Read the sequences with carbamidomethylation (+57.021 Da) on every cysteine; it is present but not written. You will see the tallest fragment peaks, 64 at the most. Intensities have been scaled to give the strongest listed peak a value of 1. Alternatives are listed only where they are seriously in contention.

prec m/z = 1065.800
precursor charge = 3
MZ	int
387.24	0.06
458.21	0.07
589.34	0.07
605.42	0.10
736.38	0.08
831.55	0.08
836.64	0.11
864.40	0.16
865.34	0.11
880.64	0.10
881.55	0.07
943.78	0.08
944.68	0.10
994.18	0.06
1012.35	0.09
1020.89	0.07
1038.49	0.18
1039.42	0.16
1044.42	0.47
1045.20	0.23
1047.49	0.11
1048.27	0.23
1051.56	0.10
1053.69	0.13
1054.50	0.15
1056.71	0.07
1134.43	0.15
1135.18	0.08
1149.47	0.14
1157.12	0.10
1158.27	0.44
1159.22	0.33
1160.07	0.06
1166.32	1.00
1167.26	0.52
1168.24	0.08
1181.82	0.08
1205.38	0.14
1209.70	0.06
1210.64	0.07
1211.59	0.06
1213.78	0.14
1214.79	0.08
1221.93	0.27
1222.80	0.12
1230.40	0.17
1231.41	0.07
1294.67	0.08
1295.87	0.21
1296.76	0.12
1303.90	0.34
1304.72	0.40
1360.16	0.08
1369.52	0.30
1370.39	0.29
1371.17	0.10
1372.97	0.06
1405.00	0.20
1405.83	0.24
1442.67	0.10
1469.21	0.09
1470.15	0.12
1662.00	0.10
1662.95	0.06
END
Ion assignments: b3 (387.24), b4 (458.21), b5 (589.34), b6 (736.38), b7 (864.40), b7 13C (865.34), y17(2+) or y8 (944.68), b9 (1048.27), y21(2+) (1166.32), y10 (1210.64), y22(2+) (1230.40), y23(2+) (1303.90), y24(2+) (1369.52), y25(2+) (1405.00), y26(2+) (1470.15)
Sequence: CPEAMFQPSFLGM[Oxidation]ESSGIHETSYN[Deamidated]SIMK
Conf.: 65%
Could also be: CPEAMFQPSFLGMESSGIHETSYN[Deamidated]SIM[Oxidation]K (prob. 15%)
Neutral mass: 3194.378 Da

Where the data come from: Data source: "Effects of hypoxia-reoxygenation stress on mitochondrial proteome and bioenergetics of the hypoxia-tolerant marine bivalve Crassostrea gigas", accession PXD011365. The material is from Magallana gigas. Sample conditions: material: gill mitochondria; extract: phosphoprotein-enriched mitochondrial proteins. Proteolysis: trypsin. MS2 resolution: low (0.5 m/z tolerance).